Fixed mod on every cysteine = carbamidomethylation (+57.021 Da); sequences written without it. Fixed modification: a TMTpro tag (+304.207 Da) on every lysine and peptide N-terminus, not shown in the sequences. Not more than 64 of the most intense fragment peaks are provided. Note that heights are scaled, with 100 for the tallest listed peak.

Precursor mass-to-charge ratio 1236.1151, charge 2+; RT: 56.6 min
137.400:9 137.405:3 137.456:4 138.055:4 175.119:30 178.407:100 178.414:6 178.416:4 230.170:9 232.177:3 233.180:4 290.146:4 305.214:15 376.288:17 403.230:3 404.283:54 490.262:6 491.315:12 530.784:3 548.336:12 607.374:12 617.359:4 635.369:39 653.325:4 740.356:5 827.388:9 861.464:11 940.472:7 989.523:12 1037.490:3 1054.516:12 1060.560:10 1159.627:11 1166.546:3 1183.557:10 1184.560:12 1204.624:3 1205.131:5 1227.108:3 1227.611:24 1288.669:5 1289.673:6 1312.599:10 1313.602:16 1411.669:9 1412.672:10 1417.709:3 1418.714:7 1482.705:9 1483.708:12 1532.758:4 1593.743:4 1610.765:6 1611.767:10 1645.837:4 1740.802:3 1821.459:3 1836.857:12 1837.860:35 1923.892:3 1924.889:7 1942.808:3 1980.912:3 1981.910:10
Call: VSGSPEQAVEENLSSYSLDR [very strong, 99%]
Molecular formula: C98[13C]7H168N26[15N]2O40; Share of listed intensity explained: 64%; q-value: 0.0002; Organism: Homo sapiens; Order taken from the database: P5-E6
Assignments: 175.119 -> y1, 290.146 -> y2, 305.214 -> whole tag, 376.288 -> a1, 403.230 -> y3, 404.283 -> b1, 490.262 -> y4, 491.315 -> b2, 548.336 -> b3, 607.374 -> a4, 617.359 -> b4-H2O, 635.369 -> b4, 653.325 -> y5, 740.356 -> y6, 827.388 -> y7, 861.464 -> b6, 940.472 -> y8, 989.523 -> b7, 1037.490 -> y9-NH3, 1054.516 -> y9, 1060.560 -> b8, 1159.627 -> b9, 1183.557 -> y10, 1184.560 -> y10 iso1, 1227.108 -> p-H2O++, 1227.611 -> p-NH3++, 1288.669 -> b10, 1289.673 -> b10 iso1, 1312.599 -> y11, 1411.669 -> y12, 1412.672 -> y12 iso1, 1417.709 -> b11, 1482.705 -> y13, 1483.708 -> y13 iso1, 1593.743 -> y14-NH3, 1610.765 -> y14, 1611.767 -> y14 iso1, 1836.857 -> y16, 1923.892 -> y17, 1980.912 -> y18

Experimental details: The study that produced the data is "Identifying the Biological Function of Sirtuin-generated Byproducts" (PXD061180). The biological source of the sample is Homo sapiens. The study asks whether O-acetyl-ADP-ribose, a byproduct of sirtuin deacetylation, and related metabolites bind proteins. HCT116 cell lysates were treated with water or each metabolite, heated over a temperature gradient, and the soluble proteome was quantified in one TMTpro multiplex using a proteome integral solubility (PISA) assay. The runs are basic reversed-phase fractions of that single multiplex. The proteins had been digested by trypsin. Acquisition: HCD on Orbitrap Fusion Lumos.